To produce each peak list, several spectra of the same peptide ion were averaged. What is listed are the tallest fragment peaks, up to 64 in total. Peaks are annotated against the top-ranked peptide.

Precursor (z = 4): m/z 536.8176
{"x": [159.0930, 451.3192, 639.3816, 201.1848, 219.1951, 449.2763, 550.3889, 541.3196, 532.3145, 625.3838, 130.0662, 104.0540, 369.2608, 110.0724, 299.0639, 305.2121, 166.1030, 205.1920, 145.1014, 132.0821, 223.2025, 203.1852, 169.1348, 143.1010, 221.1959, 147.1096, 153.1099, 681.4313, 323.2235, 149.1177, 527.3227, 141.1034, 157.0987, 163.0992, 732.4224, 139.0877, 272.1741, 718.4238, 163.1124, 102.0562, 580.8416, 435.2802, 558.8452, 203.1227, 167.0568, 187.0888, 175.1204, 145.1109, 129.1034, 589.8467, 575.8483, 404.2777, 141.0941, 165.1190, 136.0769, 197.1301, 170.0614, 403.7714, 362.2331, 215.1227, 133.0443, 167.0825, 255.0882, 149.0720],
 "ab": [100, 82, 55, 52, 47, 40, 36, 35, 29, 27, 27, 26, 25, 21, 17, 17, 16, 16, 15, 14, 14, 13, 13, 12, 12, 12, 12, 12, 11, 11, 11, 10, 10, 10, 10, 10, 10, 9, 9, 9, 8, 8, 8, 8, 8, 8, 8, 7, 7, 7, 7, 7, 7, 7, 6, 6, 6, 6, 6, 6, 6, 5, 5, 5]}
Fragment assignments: 159.0930 (immonium W), 451.3192 (y1), 639.3816 (b6^2), 449.2763 (b2^2), 550.3889 (y2), 541.3196 (b4^2), 532.3145 (y6^2), 104.0540 (immonium M), 369.2608 (b1^2), 305.2121 (whole tag), 169.1348 (internal PV-CO), 681.4313 (y3), 732.4224 (b7^2), 580.8416 (b5-H2O^2), 589.8467 (b5^2), 197.1301 (internal PV), 133.0443 (immonium C(cam))
Best match: [+304.2054]-K[+304.2054]C[+57.0215]PSPVWMVK[+304.2054]
Probability: 99%
Chemical formula: C77[13C]21H162N23[15N]3O22S2
Theoretical neutral mass: 2143.2414 Da
Intensity explained: 47%
From protein: Universal stress protein E (uspE, P0AAC0)
Order not fixed by the main ion series: P3-S4

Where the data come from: Derived from Escherichia coli. Fragmentation was done with HCD.